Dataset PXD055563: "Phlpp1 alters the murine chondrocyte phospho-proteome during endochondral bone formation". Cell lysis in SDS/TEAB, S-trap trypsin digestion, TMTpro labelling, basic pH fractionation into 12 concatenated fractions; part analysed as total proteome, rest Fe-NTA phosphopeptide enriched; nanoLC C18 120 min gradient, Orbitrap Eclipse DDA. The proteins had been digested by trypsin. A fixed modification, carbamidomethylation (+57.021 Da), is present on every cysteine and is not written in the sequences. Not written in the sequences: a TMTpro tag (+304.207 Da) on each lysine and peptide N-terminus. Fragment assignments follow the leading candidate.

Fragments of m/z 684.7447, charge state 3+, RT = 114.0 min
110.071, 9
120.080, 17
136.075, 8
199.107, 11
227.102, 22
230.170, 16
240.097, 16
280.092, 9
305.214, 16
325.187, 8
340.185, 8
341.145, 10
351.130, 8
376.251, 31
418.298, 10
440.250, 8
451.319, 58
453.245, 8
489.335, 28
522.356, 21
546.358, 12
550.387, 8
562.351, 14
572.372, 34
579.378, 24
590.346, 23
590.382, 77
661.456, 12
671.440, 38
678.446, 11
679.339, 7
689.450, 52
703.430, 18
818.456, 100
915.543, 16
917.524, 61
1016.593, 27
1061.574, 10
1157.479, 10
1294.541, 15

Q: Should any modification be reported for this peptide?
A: No reportable modification.

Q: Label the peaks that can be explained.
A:
b5: 818.456
b6: 917.524
y1: 451.319
b1: 376.251
b7: 1016.593
y2: 579.378
b3: 590.346
b4: 703.430
tag ion: 305.214
a3: 562.351
y3: 678.446

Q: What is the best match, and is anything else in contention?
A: ADVLDVVVASTVQK (99%)